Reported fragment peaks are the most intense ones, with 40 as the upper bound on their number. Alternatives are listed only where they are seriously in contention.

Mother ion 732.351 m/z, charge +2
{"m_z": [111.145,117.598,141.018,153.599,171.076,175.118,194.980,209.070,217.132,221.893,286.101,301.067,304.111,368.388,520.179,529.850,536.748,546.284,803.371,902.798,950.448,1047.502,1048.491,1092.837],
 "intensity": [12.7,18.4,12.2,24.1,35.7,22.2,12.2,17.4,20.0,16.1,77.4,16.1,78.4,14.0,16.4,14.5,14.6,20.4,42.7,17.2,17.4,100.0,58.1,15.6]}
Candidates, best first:
  STDLPFAADELER	0.90
Mods: none | Matched intensity: 51% | Bonds covered: 5 of 12 | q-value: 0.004 | Precursor neutral mass: 1462.687 Da | Stretches of unproven order: S1-D3, F6-D9, E10-E12
What each peak is: {"b2-H2O": 171.076, "y1": 175.118, "b3-H2O": 286.101, "b3": 304.111, "y4": 546.284, "y8": 950.448, "y9": 1047.502}

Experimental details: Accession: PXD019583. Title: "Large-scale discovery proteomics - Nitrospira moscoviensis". Sample from Nitrospira moscoviensis. Deep discovery proteomics of the nitrite-oxidizing bacterium Nitrospira moscoviensis grown on nitrite in a membrane bioreactor, to confirm expression of a genome-scale metabolic model. A soluble/whole-cell protein digest was split into 8 high pH reversed-phase fractions, and a membrane protein fraction was digested with five protease schemes; each was injected in duplicate. Recorded for this sample: run type: fraction series; strain: M-1; genome: NZ_CP011801.1; material: cells; medium: NOB mineral salts medium with nitrite; setting: membrane bioreactor, steady state; extract: soluble protein fraction, high pH reversed-phase fractionated; fraction: high pH fraction 2. Protease for the digest: trypsin. Instrument: Q Exactive.